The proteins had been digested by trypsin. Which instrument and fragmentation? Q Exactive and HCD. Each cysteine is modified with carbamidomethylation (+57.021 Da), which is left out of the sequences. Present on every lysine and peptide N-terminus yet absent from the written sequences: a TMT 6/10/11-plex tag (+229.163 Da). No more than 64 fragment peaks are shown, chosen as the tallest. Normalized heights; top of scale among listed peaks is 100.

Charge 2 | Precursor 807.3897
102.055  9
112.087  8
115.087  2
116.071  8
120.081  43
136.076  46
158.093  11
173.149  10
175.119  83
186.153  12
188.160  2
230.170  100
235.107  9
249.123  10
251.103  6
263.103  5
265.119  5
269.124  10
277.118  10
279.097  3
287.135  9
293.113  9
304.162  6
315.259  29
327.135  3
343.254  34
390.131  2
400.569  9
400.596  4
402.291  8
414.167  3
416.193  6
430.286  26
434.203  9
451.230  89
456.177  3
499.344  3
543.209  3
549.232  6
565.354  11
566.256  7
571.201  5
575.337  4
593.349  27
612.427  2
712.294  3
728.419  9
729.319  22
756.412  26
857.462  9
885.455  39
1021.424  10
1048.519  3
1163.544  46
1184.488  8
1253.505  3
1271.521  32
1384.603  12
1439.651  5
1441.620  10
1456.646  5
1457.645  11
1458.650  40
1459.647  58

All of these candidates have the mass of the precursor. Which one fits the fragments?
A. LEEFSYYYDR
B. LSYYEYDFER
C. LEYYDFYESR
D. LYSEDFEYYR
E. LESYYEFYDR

Result: B, LSYYEYDFER.

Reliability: confident
Labelled peaks:
102.055: imm E
112.087: imm R-17
120.081: imm F
136.076: imm Y
158.093: y1-17
175.119: y1
230.170: intact tag
235.107: int(DF-28)
249.123: int(FE-28)
251.103: int(SY)
263.103: int(DF)
265.119: int(YE-28)
277.118: int(FE)
279.097: int(YD)
287.135: y2-17
293.113: int(YE)
304.162: y2
315.259: a1
327.135: int(YY)
343.254: b1
402.291: a2
414.167: int(SYY)
430.286: b2
434.203: y3-17
451.230: y3
456.177: int(YYE)
543.209: int(SYYE)
549.232: y4-17
565.354: a3
566.256: y4
571.201: int(YEYD)
575.337: b3-18
593.349: b3
712.294: y5-17
728.419: a4
729.319: y5
756.412: b4
857.462: a5
885.455: b5
1021.424: y7
1048.519: b6
1163.544: b7
1184.488: y8
1253.505: y9-18
1271.521: y9
1439.651: b9